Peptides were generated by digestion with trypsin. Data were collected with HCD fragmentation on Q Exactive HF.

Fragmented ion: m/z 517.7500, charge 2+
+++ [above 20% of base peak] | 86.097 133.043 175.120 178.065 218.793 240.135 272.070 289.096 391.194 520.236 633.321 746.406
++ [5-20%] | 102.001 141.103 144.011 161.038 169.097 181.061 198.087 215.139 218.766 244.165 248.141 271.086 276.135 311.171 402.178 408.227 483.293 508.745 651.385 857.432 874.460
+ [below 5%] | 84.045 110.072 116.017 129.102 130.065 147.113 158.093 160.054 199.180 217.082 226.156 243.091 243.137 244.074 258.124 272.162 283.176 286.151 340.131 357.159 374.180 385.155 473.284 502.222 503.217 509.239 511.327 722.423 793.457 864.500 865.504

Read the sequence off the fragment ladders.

Precursor neutral mass is 1033.485 Da (m/z 517.7500, charge state 2+).

We read the y series from the C-terminus, starting from water plus a proton (19.018):
y1 175.120: +156.102 = R
y3 391.194: +216.074 = possibly D + T, or E + S (order not shown)
y4 520.236: +129.042 = E
y5 633.321: +113.085 = L/I
y6 746.406: +113.085 = L/I
y7 874.460: +128.054 = Q
Gap between the last y ion and the whole peptide (MH+): 160.03 = C(+57.02)

b ladder as read from the N-terminus, with a proton (1.007) as the base:
b2 289.096: +288.089 = possibly C(+57.02) + Q (order not shown)
b3 402.178: +113.082 = L/I

That gives C[Carbamidomethyl]QLLE[216.074 Da]R; these steps do not settle the rest. L stands for leucine or isoleucine, which have the same mass.

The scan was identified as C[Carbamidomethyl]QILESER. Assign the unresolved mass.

SE accounts for the 216.074 gap (calc. 216.075).
Calculated mass 1033.486 Da; observed 1033.485 Da.

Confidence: 0.99
Identified fragments:
  84.045 E-18 immonium
  86.097 L/I immonium
  133.043 a1
  158.093 y1-17
  175.120 y1
  217.082 internal-ES
  271.086 b2-18
  272.070 b2-17
  286.151 y2-18
  289.096 b2
  385.155 b3-17
  391.194 y3
  402.178 b3
  502.222 y4-18
  508.745 precursor-18^2+
  509.239 precursor-17^2+
  520.236 y4
  633.321 y5
  746.406 y6
  857.432 y7-17
  874.460 y7